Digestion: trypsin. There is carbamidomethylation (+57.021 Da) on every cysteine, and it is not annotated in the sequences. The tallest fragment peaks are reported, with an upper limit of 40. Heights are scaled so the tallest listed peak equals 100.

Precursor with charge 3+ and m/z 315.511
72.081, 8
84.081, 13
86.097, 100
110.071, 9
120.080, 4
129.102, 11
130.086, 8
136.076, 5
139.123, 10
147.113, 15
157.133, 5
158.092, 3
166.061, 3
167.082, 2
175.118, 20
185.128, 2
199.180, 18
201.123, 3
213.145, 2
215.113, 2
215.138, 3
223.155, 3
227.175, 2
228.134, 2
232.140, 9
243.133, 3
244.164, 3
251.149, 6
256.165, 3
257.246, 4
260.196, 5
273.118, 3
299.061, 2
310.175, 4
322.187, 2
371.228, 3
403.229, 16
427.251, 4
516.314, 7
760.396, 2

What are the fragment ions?
- y1 +K, 147.11
- y2 +Y, 310.18
- y6, 760.40
- b2 +AL, 185.13
- b3 +H, 322.19
- y1-H2O, 129.10
- y1-NH3, 130.09
- a2, 157.13
- internal-LH-CO, 223.16
- internal-LH, 251.15
- K-NH3 immonium, 84.08
- L/I immonium, 86.10
- H immonium, 110.07
- Y immonium, 136.08

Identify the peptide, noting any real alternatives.
ALHLAEYK (confident, 99%)

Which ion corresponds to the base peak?
m/z 86.097 = L/I immonium; the immonium ion of leucine or isoleucine.

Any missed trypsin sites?
None present.